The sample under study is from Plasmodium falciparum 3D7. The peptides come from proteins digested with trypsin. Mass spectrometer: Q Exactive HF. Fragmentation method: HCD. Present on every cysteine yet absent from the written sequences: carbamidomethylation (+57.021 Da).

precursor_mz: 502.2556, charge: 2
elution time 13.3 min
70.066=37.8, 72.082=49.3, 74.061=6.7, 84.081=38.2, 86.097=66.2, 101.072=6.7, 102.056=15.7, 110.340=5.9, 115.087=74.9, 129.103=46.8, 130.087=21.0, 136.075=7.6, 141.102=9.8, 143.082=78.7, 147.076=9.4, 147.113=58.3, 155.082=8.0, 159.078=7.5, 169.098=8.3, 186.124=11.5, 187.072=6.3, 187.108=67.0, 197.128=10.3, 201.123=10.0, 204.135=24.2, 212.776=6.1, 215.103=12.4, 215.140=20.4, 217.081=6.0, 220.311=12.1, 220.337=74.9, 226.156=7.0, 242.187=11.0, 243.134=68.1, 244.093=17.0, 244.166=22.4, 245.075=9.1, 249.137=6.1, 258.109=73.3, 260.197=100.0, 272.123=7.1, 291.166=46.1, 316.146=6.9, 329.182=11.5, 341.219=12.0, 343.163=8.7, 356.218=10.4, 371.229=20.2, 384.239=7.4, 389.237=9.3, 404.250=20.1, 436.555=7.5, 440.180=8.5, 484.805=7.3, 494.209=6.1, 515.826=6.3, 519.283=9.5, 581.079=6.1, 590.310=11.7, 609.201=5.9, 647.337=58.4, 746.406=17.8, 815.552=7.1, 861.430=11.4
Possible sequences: {"AADVGADLSGK": "99%"}
Modifications: none
Precursor error: -1.5 ppm
Explained intensity: 59%
Backbone bonds with an ion: 9 of 10
Protein: H(+)-exporting diphosphatase (PF3D7_1456800, Q8IKR1)
Residues: 204-214
Order taken from the database: none
Annotation: b2 143.082, a2 115.087, b3 258.109, y2-NH3 187.108, imm. L/I 86.097, y7 647.337, y1 147.113, imm. V 72.082, y1-H2O 129.103, y3 291.166, imm. K-NH3 84.081, y2 204.135, y1-NH3 130.087, y4 404.250, y8 746.406, int. GAD 244.093, int. DV 215.103, y6 590.310, y2-H2O 186.124, y9 861.430, int. LS 201.123, y5 519.283, int. ADVG 343.163, int. AD-CO 159.078, int. DVG 272.123, int. AD 187.072